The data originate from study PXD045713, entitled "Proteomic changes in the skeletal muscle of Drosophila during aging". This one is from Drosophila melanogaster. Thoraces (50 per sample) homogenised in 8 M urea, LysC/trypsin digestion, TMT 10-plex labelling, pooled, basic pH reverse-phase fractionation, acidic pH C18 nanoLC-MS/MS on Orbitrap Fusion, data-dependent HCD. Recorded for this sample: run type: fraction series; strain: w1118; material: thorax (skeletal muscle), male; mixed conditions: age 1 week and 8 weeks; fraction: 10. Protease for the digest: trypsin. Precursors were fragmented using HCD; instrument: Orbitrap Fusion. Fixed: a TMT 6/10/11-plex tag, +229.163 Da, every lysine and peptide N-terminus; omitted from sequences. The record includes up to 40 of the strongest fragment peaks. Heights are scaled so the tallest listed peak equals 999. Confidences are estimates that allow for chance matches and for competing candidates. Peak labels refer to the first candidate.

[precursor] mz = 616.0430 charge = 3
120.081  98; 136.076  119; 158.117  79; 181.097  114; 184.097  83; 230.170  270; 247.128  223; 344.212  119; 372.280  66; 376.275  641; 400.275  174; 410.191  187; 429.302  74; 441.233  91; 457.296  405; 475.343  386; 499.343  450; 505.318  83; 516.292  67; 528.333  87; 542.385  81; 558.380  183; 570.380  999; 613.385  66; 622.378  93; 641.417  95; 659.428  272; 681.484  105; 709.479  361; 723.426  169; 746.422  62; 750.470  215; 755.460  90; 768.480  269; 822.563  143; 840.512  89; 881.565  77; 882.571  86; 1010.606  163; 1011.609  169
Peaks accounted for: 376.275: y1 +K, 475.343: y2 +V, 622.378: y3 +M[+15.9949], 723.426: y4 +T, 344.212: b1 +N, 457.296: b2 +L, 570.380: b3 +I, 768.480: b5 +PT, 881.565: b6 +I, 1010.606: b7 +E, 558.380: y3-CH4SO, 659.428: y4-CH4SO, 750.470: b5-H2O, 429.302: a2, 542.385: a3, 441.233: internal PTIE, 230.170: tag ion, 882.571: b6 iso1, 1011.609: b7 iso1
Best match: NLIPTIEITM[+15.9949]VK
P(correct): 99%
Not ruled out: none close
Modified residues: oxidation on M10
Calculated monoisotopic mass: 1845.1051 Da
Error: +1.1 ppm
Explained intensity: 63%
Backbone bonds with an ion: 10 of 11
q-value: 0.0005